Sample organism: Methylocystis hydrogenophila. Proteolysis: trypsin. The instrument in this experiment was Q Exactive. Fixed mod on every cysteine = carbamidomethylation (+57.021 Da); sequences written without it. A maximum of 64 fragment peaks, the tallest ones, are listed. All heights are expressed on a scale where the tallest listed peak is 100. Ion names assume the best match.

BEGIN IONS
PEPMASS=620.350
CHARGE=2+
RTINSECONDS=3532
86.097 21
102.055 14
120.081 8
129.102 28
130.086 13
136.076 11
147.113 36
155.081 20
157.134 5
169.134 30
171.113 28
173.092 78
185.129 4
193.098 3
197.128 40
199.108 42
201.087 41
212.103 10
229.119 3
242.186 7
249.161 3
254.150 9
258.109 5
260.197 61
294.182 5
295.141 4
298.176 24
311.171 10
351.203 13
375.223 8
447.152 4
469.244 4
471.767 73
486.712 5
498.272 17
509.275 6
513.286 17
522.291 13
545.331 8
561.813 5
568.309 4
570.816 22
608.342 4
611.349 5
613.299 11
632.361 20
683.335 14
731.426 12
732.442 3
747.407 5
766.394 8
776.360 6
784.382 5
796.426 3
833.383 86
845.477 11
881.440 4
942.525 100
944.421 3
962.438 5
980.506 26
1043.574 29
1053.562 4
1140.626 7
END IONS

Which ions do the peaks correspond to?
147.11 y1+; 260.20 y2+; 375.22 y3+; 545.33 y5+; 632.36 y6+; 731.43 y7+; 845.48 y8+; 942.53 y9+; 471.77 y9++; 1043.57 y10+; 522.29 y10++; 1140.63 y11+; 570.82 y11++; 197.13 b2+; 298.18 b3+; 509.28 b5+; 608.34 b6+; 980.51 b10+; 129.10 y1-H2O+; 130.09 y1-NH3+; 242.19 y2-H2O+; 513.29 y10-H2O++; 561.81 y11-H2O++; 169.13 a2+; 611.35 precursor-H2O++; 171.11 int AV; 199.11 int PT; 212.10 int PN; 229.12 int DL; 311.17 int PNV; 469.24 int PNVSA; 568.31 int PNVSAV; 86.10 imm(L/I)

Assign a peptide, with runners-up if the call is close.
1) VPTPNVSAVDLK, 99%

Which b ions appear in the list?
b2, b3, b5, b6 and b10.

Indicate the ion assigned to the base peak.
m/z: 942.525 | Ion: y9+ | Description: the last 9 residues (PNVSAVDLK), charge 1+

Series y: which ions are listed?
y1, y2, y3, y5, y6, y7, y8, y9, y10 and y11.

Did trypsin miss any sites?
No.